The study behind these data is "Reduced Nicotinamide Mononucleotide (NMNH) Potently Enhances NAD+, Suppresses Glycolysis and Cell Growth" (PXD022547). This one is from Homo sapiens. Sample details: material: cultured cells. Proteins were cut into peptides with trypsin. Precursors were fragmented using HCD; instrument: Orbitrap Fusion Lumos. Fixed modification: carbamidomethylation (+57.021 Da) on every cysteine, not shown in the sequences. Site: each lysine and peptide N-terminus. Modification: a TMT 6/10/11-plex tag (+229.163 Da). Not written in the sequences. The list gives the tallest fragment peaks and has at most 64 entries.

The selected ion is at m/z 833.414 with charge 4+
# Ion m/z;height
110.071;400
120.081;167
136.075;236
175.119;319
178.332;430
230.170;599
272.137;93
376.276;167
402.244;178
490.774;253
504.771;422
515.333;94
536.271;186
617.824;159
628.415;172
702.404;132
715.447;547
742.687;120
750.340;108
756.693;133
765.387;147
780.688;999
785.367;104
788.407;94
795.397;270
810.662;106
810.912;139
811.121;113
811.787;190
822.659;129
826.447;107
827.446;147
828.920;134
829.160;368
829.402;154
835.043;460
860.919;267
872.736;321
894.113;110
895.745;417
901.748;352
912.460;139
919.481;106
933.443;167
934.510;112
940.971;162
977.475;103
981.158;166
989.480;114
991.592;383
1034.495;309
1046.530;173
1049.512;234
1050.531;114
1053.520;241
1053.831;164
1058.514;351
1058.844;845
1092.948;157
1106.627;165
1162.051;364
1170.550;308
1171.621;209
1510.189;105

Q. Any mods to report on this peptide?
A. No modifications to list.

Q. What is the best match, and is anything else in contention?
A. CCTKPESERMPCTEDYLSLILNR [0.99]

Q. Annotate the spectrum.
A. 175.119 -> y1; 402.244 -> y3; 515.333 -> y4; 628.415 -> y5; 715.447 -> y6; 991.592 -> y8; 1106.627 -> y9; 940.971 -> y15^2+; 742.687 -> y18^3+; 1162.051 -> y19^2+; 894.113 -> y20^3+; 981.158 -> y22^3+; 504.771 -> b4^2+; 617.824 -> b6^2+; 536.271 -> b9^3+; 780.688 -> b15^3+; 835.043 -> b16^3+; 872.736 -> b17^3+; 901.748 -> b18^3+; 272.137 -> y2-NH3; 788.407 -> y13-H2O^2+; 795.397 -> b9-NH3^2+; 860.919 -> b10-NH3^2+; 828.920 -> prec-H2O^4+; 829.160 -> prec-NH3^4+; 136.075 -> Y immonium; 230.170 -> whole tag

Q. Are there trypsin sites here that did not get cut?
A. Count: 1. Location: after R9.

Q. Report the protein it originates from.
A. Albumin (ALB, P02769, Bos taurus), residues 460 to 482.

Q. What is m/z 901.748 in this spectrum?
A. The signal at m/z 901.748 is annotated b18^3+: the first 18 residues (CCTKPESERMPCTEDYLS), charge 3+.

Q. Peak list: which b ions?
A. b4, b6, b9, b15, b16, b17 and b18.